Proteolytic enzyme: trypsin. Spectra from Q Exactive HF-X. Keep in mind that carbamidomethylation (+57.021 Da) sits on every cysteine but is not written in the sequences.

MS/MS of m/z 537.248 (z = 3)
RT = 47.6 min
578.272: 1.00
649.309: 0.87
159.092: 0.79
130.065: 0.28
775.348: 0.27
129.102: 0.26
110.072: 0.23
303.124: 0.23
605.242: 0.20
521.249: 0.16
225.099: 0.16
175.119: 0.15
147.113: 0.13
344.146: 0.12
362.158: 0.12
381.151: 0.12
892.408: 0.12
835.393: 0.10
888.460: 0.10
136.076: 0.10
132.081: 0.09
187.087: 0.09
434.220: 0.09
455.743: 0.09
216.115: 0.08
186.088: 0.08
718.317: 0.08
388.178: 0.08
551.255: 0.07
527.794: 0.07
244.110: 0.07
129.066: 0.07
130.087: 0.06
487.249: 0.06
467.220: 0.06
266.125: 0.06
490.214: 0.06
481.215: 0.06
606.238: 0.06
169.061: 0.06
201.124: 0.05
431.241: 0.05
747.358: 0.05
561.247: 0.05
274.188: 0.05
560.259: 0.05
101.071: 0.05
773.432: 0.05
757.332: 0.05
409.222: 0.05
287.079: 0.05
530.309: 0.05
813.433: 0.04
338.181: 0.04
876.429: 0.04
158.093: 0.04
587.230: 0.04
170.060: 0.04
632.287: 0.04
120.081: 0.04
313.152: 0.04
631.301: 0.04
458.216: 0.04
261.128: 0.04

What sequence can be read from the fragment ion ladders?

A neutral mass of 1608.722 Da follows from the precursor at m/z 537.248 with charge 3+.

y series, reading in from the C-terminus, initial value water plus a proton (19.018):
y1 175.119: +156.101 = R
y2 274.188: +99.069 = V
y3 434.220: +160.032 = C(+57.02)
y4 521.249: +87.029 = S
y5 578.272: +57.023 = G
y6 649.309: +71.037 = A
y7 835.393: +186.084 = W
y8 892.408: +57.015 = G
Going from the last y ion to the whole peptide (MH+): 717.32 = a gap, left open

b series, N-terminal residue first, counted from a proton (1.007):
b2 225.099: +224.092 = a gap that could be H + S
b3 362.158: +137.059 = H
b4 490.214: +128.056 = Q
b5 605.242: +115.028 = D
b6 718.317: +113.075 = L/I
b7 775.348: +57.031 = G

Reading, N- to C-terminus: <224.092>HQDLGWAGSCVR (unresolved stretches are given as masses). I and L are not distinguished.

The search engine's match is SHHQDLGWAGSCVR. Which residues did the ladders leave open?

224.092 Da is SH, whose residues add up to 224.091.
The peptide's calculated mass is 1608.722 Da.

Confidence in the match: 99%
Ions assigned: y5 (578.272); y6 (649.309); immonium W (159.092); b7 (775.348); immonium H (110.072); b5^2+ (303.124); b5 (605.242); y4 (521.249); b2 (225.099); y1 (175.119); b3-H2O (344.146); b3 (362.158); internal HQD (381.151); y8 (892.408); y7 (835.393); y3 (434.220); b6 (718.317); b7^2+ (388.178); internal AG (129.066); internal HQ (266.125); b4 (490.214); b8^2+ (481.215); a7 (747.358); y5-NH3 (561.247); y2 (274.188); y5-H2O (560.259); immonium Q (101.071); b7-H2O (757.332); y1-NH3 (158.093); b5-H2O (587.230); y6-NH3 (632.287); y6-H2O (631.301); y4^2+ (261.128)